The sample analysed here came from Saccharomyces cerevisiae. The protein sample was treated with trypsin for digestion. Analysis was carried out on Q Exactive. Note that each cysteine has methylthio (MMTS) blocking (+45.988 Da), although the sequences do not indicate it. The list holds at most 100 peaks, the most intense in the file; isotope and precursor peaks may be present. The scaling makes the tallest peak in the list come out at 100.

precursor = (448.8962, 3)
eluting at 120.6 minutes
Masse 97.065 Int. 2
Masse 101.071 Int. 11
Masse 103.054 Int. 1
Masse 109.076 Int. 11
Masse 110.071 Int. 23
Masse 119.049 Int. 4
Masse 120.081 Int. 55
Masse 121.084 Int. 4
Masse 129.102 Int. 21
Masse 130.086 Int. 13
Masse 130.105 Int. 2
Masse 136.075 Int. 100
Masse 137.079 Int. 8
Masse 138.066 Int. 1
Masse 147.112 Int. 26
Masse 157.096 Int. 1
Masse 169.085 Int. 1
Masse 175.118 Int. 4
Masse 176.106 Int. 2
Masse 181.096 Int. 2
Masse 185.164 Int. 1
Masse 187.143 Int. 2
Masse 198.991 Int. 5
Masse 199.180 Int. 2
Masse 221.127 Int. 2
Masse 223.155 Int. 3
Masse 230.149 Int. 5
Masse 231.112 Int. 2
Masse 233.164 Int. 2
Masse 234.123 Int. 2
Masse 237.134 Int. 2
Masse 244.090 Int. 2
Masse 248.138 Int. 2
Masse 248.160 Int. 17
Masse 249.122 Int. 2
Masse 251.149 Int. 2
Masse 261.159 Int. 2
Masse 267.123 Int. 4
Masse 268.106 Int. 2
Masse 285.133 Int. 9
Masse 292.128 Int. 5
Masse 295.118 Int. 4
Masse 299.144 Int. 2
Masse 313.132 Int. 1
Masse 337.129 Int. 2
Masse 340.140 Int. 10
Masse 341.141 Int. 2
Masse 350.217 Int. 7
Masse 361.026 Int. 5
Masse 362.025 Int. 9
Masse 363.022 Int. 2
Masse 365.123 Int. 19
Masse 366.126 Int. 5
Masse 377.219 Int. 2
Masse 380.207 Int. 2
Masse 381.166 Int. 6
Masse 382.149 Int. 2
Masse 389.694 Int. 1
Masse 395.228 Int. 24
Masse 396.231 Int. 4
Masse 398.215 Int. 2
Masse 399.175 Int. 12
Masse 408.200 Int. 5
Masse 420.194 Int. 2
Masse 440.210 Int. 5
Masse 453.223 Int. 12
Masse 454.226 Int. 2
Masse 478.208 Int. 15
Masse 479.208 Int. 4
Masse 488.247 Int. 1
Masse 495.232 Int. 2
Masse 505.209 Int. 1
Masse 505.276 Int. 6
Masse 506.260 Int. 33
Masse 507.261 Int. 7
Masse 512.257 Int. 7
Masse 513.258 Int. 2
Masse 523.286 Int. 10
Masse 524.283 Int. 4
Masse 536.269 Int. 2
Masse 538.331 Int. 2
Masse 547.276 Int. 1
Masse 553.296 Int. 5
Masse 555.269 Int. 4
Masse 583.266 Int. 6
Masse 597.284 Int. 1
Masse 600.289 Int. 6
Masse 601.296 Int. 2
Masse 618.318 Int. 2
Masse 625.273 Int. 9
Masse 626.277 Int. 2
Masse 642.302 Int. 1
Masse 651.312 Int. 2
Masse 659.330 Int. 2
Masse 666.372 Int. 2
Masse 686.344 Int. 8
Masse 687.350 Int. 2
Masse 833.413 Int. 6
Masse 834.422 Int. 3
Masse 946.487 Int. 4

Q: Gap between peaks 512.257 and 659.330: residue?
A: Observed difference: 147.073. Matching residue: phenylalanine (F). Residue mass: 147.068.

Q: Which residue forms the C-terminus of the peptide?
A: Lysine [K].

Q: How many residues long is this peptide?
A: Residue count: 10.

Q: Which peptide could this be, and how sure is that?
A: NFHIFYQFTK
Probability: 0.99

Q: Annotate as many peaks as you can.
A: [(101.071, "Imm-Q"), (110.071, "Imm-H"), (120.081, "Imm-F"), (121.084, "Imm-F+i"), (129.102, "y1-H2O"), (130.086, "y1-NH3"), (130.105, "y1-H2O+i"), (136.075, "Imm-Y"), (137.079, "Imm-Y+i"), (147.112, "y1"), (221.127, "internal FT-CO"), (223.155, "internal HI-CO"), (230.149, "y2-H2O"), (231.112, "internal FT-H2O"), (233.164, "internal IF-CO"), (234.123, "a2"), (248.160, "y2"), (249.122, "internal FT"), (251.149, "internal HI"), (261.159, "internal IF"), (285.133, "internal FH"), (292.128, "internal YQ"), (377.219, "y3-H2O"), (381.166, "b3-H2O"), (382.149, "b3-NH3"), (395.228, "y3"), (396.231, "y3+i"), (398.215, "internal FHI"), (399.175, "b3"), (408.200, "y6-H2O^2"), (495.232, "b4-NH3"), (505.276, "y4-H2O"), (506.260, "y4-NH3"), (507.261, "y4-NH3+i"), (512.257, "b4"), (513.258, "b4+i"), (523.286, "y4"), (642.302, "b5-NH3"), (659.330, "b5"), (686.344, "y5"), (687.350, "y5+i"), (833.413, "y6"), (834.422, "y6+i"), (946.487, "y7")]

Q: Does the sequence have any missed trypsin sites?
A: None present.